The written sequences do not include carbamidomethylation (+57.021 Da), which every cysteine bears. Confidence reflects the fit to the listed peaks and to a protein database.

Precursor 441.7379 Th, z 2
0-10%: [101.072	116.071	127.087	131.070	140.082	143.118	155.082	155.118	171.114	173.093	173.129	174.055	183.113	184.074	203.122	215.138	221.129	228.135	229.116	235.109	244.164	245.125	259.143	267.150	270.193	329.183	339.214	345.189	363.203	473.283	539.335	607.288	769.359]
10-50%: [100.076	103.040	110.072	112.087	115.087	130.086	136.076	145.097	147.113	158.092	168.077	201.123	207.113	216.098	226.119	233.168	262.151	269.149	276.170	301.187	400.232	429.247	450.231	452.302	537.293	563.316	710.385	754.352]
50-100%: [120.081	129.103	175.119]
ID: ATFLSTSR
Probability correct: 99%
PTMs: none
Formula: C38H63N11O13
Calculated monoisotopic mass: 881.4607 Da
Error: +0.6 ppm
Intensity explained: 34%
Backbone bonds with an ion: 6 of 7
Source protein: DUF1909-domain-containing protein (NCU02602, Q7SG18)
Residues whose order the peaks leave open: A1-T2
Peak annotations: Imm-F (120.081) | y1 (175.119) | y4 (450.231) | y5 (563.316) | y2 (262.151) | y1-NH3 (158.092) | y6 (710.385) | Imm-R-NH3 (112.087) | a2 (145.097) | y3-H2O (345.189) | y2-NH3 (245.125) | b2-H2O (155.082) | b2 (173.093) | y3 (363.203)

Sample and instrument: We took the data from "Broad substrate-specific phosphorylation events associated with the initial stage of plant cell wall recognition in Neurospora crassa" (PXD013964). Source species: Neurospora crassa. Conditions of this sample: strain: FGSC 2489; genotype: wild type; medium: Vogel's salts, pre-grown on 2% sucrose; treatment: glucomannodextrins; dose: 2 mM; time: 2 minute; extract: IMAC phosphopeptide enrichment. The peptides come from proteins digested with trypsin. Measurements were performed with Q Exactive as the instrument.